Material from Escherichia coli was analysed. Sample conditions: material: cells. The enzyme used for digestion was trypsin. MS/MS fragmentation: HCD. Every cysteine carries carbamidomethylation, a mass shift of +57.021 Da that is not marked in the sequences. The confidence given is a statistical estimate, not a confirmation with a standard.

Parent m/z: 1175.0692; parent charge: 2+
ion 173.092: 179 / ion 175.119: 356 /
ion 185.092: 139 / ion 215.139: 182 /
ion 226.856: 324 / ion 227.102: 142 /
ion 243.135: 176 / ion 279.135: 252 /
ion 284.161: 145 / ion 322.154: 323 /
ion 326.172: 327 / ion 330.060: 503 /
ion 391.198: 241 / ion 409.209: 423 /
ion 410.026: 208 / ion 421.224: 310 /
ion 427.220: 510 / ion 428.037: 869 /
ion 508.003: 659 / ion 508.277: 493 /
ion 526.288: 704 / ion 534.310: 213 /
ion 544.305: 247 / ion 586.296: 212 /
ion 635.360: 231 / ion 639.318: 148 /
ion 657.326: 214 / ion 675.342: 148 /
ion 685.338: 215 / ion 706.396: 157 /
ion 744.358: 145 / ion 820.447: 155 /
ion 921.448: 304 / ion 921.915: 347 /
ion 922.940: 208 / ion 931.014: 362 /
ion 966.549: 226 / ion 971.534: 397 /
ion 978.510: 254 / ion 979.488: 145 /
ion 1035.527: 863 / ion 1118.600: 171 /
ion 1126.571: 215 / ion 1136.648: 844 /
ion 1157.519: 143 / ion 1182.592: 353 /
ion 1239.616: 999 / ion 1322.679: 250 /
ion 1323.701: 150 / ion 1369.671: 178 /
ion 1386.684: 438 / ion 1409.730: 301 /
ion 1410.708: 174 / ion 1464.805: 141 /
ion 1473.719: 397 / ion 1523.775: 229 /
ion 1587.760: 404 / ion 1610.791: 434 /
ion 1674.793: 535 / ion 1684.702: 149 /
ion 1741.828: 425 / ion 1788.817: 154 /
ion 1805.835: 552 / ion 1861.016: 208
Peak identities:
1239.62 y12
1035.53 y10
526.29 b5-H2O
1805.84 y17
1674.79 y16
427.22 b4-H2O
1386.68 y13
1610.79 y16-CH4SO
1741.83 y17-CH4SO
1587.76 y15
971.53 y10-CH4SO
1473.72 y14
175.12 y1
1182.59 y11
326.17 b3-H2O
322.15 y2
421.22 y3
1409.73 y14-CH4SO
978.51 y9
544.31 b5
635.36 y5
685.34 y13-NH3++
657.33 b6-H2O
534.31 y4
215.14 a2
173.09 int. AT
1369.67 y13-NH3
243.14 b2
1118.60 y11-CH4SO
706.40 y6
820.45 y7
1788.82 y17-NH3
675.34 b6
744.36 b7-H2O
Best match: ELTTVMSNSFGFGGTNATLVM(+15.99)R (prob. 0.99)
Chemical formula: C100H161N27O34S2
Monoisotopic mass: 2348.1141 Da
Precursor error: +4.2 ppm
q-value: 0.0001
Protein match: 3-oxoacyl-[acyl-carrier-protein] synthase 1 (fabB, P0A953)
Position in protein: 381-402
Organism: Escherichia coli
Observed mass: 2348.124 Da
Stretches of unproven order: E1-L2, T3-V5, G14-T15